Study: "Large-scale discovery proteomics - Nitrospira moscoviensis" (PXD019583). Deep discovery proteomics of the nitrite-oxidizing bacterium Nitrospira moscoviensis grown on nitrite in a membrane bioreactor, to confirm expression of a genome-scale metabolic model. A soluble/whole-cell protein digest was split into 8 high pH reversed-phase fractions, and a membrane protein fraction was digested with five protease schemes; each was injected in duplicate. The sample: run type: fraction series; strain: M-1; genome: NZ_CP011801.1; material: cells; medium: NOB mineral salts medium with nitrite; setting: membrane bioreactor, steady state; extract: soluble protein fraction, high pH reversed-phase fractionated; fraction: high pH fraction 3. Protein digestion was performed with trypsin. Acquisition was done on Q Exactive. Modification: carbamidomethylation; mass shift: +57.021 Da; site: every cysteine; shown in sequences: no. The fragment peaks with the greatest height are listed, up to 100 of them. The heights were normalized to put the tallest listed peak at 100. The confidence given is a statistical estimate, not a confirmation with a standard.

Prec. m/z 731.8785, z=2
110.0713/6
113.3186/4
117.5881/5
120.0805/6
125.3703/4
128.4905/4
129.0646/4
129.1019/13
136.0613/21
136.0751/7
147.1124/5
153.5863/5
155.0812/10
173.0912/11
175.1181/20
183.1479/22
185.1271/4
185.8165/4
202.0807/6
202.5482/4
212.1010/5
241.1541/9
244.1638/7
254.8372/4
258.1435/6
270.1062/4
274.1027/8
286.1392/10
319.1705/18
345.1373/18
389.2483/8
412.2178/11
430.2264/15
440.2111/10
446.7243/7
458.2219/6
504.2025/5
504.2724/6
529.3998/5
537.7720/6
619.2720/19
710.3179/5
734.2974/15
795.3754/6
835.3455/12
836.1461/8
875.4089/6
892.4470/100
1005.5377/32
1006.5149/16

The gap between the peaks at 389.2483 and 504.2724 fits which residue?
Spacing 115.0241 -> aspartate (D), residue mass 115.0269.

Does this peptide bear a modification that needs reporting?
The answer is no.

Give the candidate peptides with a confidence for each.
1. ATDGILPYQDITR: near certain

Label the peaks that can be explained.
ion	m/z
y1	175.1181
y3	389.2483
y4	504.2724
y7	892.4470
y7++	446.7243
y8	1005.5377
b2	173.0912
b4	345.1373
b5	458.2219
b2-H2O	155.0812
b3-H2O	270.1062
b5-H2O	440.2111
a5	430.2264
int. TDG	274.1027
int. DGI	286.1392
int. PYQD	504.2025
immonium Y	136.0751

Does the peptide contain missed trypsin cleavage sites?
Zero.

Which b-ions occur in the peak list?
b2, b4 and b5.

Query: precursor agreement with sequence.
The calculated m/z is 731.8805, so the error is -2.7 ppm.

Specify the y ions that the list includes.
y1, y3, y4, y7 and y8.